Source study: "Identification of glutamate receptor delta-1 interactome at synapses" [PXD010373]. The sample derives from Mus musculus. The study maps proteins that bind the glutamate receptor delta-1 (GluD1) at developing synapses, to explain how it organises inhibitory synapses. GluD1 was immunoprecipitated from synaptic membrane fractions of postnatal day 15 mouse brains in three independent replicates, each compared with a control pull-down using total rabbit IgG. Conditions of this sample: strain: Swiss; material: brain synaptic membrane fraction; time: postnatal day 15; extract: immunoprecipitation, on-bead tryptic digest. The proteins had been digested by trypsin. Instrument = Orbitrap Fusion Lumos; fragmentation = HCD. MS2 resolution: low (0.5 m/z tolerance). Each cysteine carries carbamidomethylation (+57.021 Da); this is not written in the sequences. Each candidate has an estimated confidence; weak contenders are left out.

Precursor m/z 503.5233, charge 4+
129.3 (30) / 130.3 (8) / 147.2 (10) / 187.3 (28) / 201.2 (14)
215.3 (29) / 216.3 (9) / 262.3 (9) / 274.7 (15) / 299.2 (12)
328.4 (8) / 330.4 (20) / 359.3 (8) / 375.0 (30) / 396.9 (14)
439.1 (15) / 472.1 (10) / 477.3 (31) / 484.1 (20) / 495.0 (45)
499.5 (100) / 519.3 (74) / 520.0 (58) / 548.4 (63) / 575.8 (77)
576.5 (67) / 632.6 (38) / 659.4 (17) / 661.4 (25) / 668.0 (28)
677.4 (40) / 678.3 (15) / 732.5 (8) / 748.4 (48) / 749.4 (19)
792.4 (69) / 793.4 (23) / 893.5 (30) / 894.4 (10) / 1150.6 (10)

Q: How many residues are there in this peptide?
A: Number of residues: 18.

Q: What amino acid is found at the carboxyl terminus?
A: Residue: lysine (K).

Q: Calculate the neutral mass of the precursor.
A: 2010.064 Da, i.e. (m/z − 1.00728) × 4.

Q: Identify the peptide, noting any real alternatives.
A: KELEVHTEALIAEASKDK
Estimated confidence: 0.99
Alternative assignments: none

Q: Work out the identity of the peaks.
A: 147.2: y1 | 262.3: y2 | 274.7: y5 2+ | 375.0: y7 2+ | 477.3: y4 | 484.1: b8 2+ | 519.3: b9 2+ | 548.4: y5 | 575.8: b10 2+ | 632.6: b11 2+ | 668.0: b12 2+ | 677.4: y6 | 678.3: y6 13C | 732.5: b13 2+ | 748.4: y7 | 749.4: y7 13C | 1150.6: b10

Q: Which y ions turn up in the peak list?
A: y1, y2, y4, y5, y6 and y7.

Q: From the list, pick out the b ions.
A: b8, b9, b10, b11, b12 and b13.